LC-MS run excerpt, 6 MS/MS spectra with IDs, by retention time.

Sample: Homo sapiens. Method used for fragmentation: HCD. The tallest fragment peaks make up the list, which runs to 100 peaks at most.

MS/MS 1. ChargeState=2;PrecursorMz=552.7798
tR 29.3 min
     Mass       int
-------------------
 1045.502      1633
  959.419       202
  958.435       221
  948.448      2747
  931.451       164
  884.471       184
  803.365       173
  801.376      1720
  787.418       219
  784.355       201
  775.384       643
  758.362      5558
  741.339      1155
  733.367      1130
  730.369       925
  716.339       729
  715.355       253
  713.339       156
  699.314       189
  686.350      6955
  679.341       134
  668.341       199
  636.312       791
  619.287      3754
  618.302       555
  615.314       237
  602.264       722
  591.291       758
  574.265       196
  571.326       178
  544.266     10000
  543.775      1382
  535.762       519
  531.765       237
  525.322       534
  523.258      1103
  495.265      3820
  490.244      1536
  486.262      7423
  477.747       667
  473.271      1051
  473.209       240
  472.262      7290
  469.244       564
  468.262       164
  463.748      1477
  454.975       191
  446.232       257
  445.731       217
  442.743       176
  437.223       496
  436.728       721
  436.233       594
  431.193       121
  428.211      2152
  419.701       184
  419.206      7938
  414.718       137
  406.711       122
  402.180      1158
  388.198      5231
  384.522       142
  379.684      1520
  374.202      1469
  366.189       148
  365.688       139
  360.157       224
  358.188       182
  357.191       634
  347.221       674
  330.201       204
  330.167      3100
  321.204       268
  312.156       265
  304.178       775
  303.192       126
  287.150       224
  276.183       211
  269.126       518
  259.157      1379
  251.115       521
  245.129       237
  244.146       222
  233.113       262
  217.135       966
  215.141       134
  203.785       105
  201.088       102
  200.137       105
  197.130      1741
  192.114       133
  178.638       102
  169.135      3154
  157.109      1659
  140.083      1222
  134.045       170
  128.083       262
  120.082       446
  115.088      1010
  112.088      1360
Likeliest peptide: RFDAERPVD
Probability: 99%
Precursor error: +8.2 ppm; Taxon: Homo sapiens; Residues whose order the peaks leave open: none
Peak assignments: 544.266 is p-NH3^2+, 419.206 is b3, 686.350 is y6, 758.362 is b6-NH3, 388.198 is b6^2+, 619.287 is b5, 169.135 is PV-CO internal, 330.167 is y3, 948.448 is y8, 428.211 is b7-NH3^2+, 197.130 is PV internal, 801.376 is y7, 490.244 is b4, 379.684 is b6-NH3^2+, 543.775 is p-H2O^2+, 112.088 is Imm-R-NH3, 402.180 is b3-NH3, 304.178 is b2, 591.291 is a5, 602.264 is b5-NH3, 436.728 is b7^2+, 477.747 is b8-NH3^2+, 775.384 is b6, 357.191 is AER internal, 469.244 is y4-NH3, 120.082 is Imm-F, 312.156 is y3-H2O, 233.113 is y2, 615.314 is y5, 287.150 is b2-NH3, 276.183 is a2, 784.355 is y7-NH3, 668.341 is y6-H2O, 134.045 is y1, 468.262 is y4-H2O, 201.088 is AE internal

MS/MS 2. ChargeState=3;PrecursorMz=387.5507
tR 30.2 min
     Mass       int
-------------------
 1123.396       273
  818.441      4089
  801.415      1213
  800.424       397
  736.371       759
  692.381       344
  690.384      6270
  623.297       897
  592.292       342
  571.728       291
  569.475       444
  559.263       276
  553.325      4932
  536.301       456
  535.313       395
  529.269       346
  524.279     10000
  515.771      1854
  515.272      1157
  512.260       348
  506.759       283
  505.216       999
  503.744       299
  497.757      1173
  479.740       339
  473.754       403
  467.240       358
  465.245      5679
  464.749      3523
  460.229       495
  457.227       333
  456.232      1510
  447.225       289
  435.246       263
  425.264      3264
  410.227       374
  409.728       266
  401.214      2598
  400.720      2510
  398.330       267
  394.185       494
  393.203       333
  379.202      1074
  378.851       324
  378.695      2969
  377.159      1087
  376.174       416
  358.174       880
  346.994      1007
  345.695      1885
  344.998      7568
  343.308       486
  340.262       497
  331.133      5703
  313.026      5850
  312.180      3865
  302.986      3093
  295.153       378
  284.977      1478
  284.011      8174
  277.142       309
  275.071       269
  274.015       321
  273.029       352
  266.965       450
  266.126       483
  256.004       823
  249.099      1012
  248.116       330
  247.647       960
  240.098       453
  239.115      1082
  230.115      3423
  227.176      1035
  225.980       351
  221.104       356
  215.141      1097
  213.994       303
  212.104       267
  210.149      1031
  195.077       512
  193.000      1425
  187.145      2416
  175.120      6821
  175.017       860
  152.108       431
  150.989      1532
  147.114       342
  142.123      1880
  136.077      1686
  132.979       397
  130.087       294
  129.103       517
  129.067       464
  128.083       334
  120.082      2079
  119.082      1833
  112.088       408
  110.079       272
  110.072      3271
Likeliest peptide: ITQQHQIHR
Probability: 99%
Precursor error: +7.9 ppm; Taxon: Homo sapiens; Residues whose order the peaks leave open: none
Peak assignments: 524.279 is y8^2+, 175.120 is y1, 690.384 is y5, 465.245 is y7-NH3^2+, 553.325 is y4, 818.441 is y6, 312.180 is y2, 230.115 is TQ internal, 110.072 is Imm-H, 425.264 is y3, 401.214 is y6-NH3^2+, 187.145 is a2, 345.695 is y5^2+, 515.771 is y8-NH3^2+, 801.415 is y6-NH3, 515.272 is y8-H2O^2+, 215.141 is b2, 358.174 is TQQ internal, 736.371 is b6, 394.185 is QQH internal, 266.126 is QH internal, 536.301 is y4-NH3, 112.088 is Imm-R-NH3, 473.754 is y7^2+, 535.313 is y4-H2O, 295.153 is y2-NH3, 212.104 is TQ-H2O internal, 409.728 is y6^2+

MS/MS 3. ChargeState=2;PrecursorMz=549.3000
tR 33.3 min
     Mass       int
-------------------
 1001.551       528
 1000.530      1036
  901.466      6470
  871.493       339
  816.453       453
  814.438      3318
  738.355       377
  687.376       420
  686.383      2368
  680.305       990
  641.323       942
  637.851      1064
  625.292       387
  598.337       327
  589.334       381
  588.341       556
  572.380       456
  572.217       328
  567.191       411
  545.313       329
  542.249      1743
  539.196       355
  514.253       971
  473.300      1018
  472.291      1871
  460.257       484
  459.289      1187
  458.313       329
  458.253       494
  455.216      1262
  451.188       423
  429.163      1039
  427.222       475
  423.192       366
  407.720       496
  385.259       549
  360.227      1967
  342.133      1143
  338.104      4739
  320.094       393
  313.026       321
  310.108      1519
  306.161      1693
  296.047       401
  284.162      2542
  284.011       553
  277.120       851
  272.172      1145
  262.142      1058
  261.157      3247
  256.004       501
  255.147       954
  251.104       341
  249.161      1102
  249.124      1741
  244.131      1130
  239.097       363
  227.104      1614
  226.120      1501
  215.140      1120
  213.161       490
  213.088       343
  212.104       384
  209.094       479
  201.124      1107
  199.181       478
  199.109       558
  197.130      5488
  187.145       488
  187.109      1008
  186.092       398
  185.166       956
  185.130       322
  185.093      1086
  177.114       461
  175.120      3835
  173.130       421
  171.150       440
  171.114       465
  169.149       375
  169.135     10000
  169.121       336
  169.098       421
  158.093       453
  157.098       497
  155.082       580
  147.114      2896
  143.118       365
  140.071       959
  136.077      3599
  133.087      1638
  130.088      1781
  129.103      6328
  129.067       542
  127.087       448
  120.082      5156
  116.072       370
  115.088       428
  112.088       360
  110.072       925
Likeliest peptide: PVSPEDIVNK
Probability: 99%
Precursor error: +8.2 ppm; Taxon: Homo sapiens; Residues whose order the peaks leave open: P4-E5
Peak assignments: 169.135 is a2, 901.466 is y8, 129.103 is y1-H2O, 197.130 is b2, 814.438 is y7, 261.157 is y2, 147.114 is y1, 284.162 is b3, 360.227 is y3, 130.088 is y1-NH3, 455.216 is PEDI internal, 342.133 is PED internal, 244.131 is y2-NH3, 429.163 is SPED internal, 1000.530 is y9, 588.341 is y5, 407.720 is y7^2+, 625.292 is b6

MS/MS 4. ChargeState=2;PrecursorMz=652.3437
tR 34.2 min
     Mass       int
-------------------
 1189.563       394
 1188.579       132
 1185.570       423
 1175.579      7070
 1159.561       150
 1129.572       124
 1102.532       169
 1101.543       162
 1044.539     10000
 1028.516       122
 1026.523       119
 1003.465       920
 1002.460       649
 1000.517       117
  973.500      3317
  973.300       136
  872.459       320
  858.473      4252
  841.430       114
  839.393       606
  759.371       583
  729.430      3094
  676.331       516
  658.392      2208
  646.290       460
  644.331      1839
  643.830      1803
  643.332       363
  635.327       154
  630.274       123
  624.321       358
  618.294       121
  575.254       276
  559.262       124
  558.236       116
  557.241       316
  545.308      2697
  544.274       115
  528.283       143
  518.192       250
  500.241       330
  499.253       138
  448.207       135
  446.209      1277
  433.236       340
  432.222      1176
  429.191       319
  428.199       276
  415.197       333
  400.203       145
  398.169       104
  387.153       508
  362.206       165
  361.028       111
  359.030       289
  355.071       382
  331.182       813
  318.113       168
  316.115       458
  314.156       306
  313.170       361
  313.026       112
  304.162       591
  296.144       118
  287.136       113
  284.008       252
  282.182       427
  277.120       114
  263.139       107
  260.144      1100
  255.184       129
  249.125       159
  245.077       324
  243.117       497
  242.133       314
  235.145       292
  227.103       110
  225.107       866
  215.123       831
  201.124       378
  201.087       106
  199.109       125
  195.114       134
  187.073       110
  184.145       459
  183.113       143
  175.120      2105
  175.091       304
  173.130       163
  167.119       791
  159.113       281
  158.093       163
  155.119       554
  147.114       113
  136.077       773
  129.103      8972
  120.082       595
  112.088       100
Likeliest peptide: KMADEAILQER
Probability: 99%
Precursor error: +9.7 ppm; Taxon: Homo sapiens; Residues whose order the peaks leave open: none
Peak assignments: 1044.539 is y9, 1175.579 is y10, 858.473 is y7, 973.500 is y8, 729.430 is y6, 545.308 is y4, 658.392 is y5, 175.120 is y1, 644.331 is p-NH3^2+ iso1, 643.830 is p-NH3^2+, 446.209 is b4, 432.222 is y3, 260.144 is b2, 331.182 is b3, 304.162 is y2, 759.371 is b7, 387.153 is ADEA internal, 243.117 is b2-NH3, 646.290 is b6, 316.115 is ADE internal, 643.332 is p-H2O^2+, 313.170 is b3-H2O, 415.197 is y3-NH3, 245.077 is DE internal, 872.459 is b8, 557.241 is b5-H2O, 242.133 is b2-H2O, 314.156 is b3-NH3, 428.199 is b4-H2O, 575.254 is b5, 318.113 is MAD internal, 158.093 is y1-NH3, 528.283 is y4-NH3, 1129.572 is b10, 618.294 is a6, 1026.523 is y9-H2O, 1000.517 is b9, 287.136 is y2-NH3, 187.073 is AD internal, 201.087 is EA internal, 112.088 is Imm-R-NH3

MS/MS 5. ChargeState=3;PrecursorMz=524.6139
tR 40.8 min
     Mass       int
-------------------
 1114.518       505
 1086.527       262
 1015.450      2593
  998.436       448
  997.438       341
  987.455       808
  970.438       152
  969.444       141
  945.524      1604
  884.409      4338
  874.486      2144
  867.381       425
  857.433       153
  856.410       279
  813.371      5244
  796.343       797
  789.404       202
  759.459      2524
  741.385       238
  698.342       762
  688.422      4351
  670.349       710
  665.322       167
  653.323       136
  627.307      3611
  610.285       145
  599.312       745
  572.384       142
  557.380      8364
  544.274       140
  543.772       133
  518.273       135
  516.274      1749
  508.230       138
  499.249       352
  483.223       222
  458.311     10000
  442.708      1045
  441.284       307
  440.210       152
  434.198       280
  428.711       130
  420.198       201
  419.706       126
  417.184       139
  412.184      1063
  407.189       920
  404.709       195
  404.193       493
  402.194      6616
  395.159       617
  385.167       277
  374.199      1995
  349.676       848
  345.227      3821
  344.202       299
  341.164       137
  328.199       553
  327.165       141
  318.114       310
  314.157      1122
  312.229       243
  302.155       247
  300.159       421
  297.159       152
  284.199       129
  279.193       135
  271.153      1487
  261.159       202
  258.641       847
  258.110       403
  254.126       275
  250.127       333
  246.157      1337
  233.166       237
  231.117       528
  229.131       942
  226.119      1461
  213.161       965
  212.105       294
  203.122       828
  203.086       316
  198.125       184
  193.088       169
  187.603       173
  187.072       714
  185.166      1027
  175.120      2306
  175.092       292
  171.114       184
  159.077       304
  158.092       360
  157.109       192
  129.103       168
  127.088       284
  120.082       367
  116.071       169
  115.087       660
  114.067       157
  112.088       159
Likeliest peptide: RNMPQADAMVLVAR
Probability: 99%
Precursor error: +8.0 ppm; Taxon: Homo sapiens; Residues whose order the peaks leave open: R1-N2
Peak assignments: 458.311 is y4, 557.380 is y5, 402.194 is b3, 813.371 is b7, 688.422 is y6, 884.409 is b8, 345.227 is y3, 627.307 is b5, 1015.450 is b9, 759.459 is y7, 175.120 is y1, 874.486 is y8, 374.199 is a3, 945.524 is y9, 271.153 is b2, 226.119 is PQ internal, 246.157 is y2, 314.157 is b5^2+, 412.184 is PQAD internal, 442.708 is b8^2+, 185.166 is VL-CO internal, 213.161 is VL internal, 229.131 is y2-NH3, 407.189 is b7^2+, 349.676 is b6^2+, 203.122 is MV-CO internal, 987.455 is a9, 796.343 is b7-NH3, 698.342 is b6, 599.312 is a5, 187.072 is AD internal, 670.349 is a6, 328.199 is y3-NH3, 231.117 is MV internal, 1114.518 is b10, 867.381 is b8-NH3, 258.110 is ADA internal, 158.092 is y1-NH3, 499.249 is b4, 997.438 is b9-H2O, 250.127 is b4^2+, 203.086 is AM internal, 318.114 is DAM internal, 441.284 is y4-NH3, 159.077 is AD-CO internal, 344.202 is MVL internal, 175.092 is AM-CO internal, 434.198 is b8-NH3^2+, 856.410 is a8, 385.167 is b3-NH3, 254.126 is b2-NH3, 1086.527 is a10, 302.155 is AMV internal, 312.229 is VLV internal, 483.223 is PQADA internal, 157.109 is y1-H2O, 198.125 is PQ-CO internal, 171.114 is VA internal, 193.088 is b3-NH3^2+, 112.088 is Imm-R-NH3, 297.159 is PQA internal, 610.285 is b5-NH3, 417.184 is DAMV internal, 508.230 is b9^2+, 341.164 is b6-NH3^2+, 279.193 is y5^2+, 284.199 is LVA internal

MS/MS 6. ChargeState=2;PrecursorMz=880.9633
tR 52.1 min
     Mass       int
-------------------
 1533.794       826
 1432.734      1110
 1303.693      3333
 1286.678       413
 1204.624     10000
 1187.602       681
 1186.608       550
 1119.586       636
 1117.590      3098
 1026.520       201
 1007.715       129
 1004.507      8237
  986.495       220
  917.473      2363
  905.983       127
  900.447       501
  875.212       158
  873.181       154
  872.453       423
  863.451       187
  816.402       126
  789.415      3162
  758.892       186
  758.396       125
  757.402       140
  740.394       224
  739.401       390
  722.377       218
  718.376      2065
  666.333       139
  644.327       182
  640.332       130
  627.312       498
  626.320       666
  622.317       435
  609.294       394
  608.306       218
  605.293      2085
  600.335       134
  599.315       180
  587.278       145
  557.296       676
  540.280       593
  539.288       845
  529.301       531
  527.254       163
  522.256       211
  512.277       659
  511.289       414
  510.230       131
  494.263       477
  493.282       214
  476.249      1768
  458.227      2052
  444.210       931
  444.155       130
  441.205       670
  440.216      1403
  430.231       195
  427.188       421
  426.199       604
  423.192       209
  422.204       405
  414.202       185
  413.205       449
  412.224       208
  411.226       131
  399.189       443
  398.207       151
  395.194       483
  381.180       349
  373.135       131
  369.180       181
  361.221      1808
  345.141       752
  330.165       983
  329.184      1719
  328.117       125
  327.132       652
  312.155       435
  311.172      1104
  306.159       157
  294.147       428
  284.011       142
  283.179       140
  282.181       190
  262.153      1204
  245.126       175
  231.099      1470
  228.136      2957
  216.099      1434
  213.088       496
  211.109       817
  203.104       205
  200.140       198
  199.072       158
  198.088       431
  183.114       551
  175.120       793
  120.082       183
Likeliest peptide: LNTEVSLSQALEDVSR
Probability: 98%
Precursor error: +9.6 ppm; Taxon: Homo sapiens; Residues whose order the peaks leave open: L1-N2
Peak assignments: 1204.624 is y11, 1004.507 is y9, 1303.693 is y12, 789.415 is y7, 1117.590 is y10, 228.136 is b2, 917.473 is y8, 605.293 is y5, 718.376 is y6, 458.227 is b4, 361.221 is y3, 476.249 is y4, 329.184 is b3, 231.099 is TE internal, 216.099 is NT internal, 440.216 is b4-H2O, 262.153 is y2, 1432.734 is y13, 311.172 is b3-H2O, 330.165 is TEV internal, 444.210 is NTEV internal, 539.288 is b5-H2O, 1533.794 is y14, 211.109 is b2-NH3, 175.120 is y1, 345.141 is NTE internal, 1187.602 is y11-NH3, 557.296 is b5, 441.205 is b4-NH3, 626.320 is b6-H2O, 327.132 is NTE-H2O internal, 1186.608 is y11-H2O, 529.301 is a5, 900.447 is y8-NH3, 213.088 is TE-H2O internal, 312.155 is b3-NH3, 198.088 is NT-H2O internal, 872.453 is p-NH3^2+, 739.401 is b7-H2O, 740.394 is b7-NH3, 986.495 is y9-H2O, 203.104 is TE-CO internal, 1026.520 is b10-NH3, 200.140 is a2, 430.231 is a4, 758.892 is y14-H2O^2+ iso1, 644.327 is b6, 245.126 is y2-NH3, 587.278 is y5-H2O, 758.396 is y14-H2O^2+